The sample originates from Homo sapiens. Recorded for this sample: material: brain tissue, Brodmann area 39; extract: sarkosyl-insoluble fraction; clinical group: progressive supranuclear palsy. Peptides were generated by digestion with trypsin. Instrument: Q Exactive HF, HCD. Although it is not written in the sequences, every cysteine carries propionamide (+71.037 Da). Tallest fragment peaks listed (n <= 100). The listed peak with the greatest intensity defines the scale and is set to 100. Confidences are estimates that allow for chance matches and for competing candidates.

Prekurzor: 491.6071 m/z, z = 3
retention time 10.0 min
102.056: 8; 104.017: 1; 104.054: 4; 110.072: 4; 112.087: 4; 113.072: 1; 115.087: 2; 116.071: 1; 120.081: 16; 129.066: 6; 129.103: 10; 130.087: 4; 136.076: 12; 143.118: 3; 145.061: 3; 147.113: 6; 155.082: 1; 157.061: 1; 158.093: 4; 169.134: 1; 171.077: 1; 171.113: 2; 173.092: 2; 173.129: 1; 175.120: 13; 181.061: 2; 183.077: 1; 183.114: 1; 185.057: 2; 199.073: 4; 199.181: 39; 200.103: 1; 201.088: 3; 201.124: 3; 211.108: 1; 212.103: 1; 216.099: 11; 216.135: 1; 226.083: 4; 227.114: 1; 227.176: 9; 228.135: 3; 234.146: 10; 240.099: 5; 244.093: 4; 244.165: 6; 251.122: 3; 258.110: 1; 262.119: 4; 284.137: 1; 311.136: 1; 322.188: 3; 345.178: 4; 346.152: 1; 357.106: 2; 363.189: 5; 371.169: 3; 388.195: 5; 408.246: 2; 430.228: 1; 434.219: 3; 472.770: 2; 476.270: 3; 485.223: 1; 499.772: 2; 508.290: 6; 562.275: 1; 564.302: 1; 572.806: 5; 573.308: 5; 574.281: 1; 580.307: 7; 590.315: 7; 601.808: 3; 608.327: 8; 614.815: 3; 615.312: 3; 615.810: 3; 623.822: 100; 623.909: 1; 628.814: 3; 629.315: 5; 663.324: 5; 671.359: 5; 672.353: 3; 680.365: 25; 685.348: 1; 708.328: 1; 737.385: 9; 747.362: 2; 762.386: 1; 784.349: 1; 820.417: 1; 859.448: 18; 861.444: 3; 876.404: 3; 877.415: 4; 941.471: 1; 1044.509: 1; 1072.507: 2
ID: LLSGSRPVTQAGMR
Chance of being right: 99%
PTMs: none
Elemental formula: C61H109N21O19S
Calculated monoisotopic mass: 1471.7929 Da
Error: +4.4 ppm
Matched intensity: 52%
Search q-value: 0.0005
Source protein: Isoform 1 of Complement decay-accelerating factor (CD55, P08174-2)
Location: 358-371
Precursor neutral mass: 1471.799 Da
Marked peaks: 104.054: imm. M; 112.087: imm. R-NH3; 129.066: int(AG); 145.061: int(SG); 158.093: y1-NH3; 173.129: int(LS-CO); 175.120: y1; 183.114: int(LS-H2O); 199.181: a2; 200.103: int(QA); 201.124: int(LS); 227.176: b2; 345.178: int(LSGS); 346.152: y3-NH3; 388.195: int(SGSR); 430.228: y8++; 434.219: y4; 562.275: y5; 580.307: y11++; 614.815: y12-H2O++; 615.312: y12-NH3++; 615.810: y12-NH3++ M+1; 623.822: y12++; 663.324: y6; 671.359: y13-H2O++; 680.365: y13++; 859.448: y8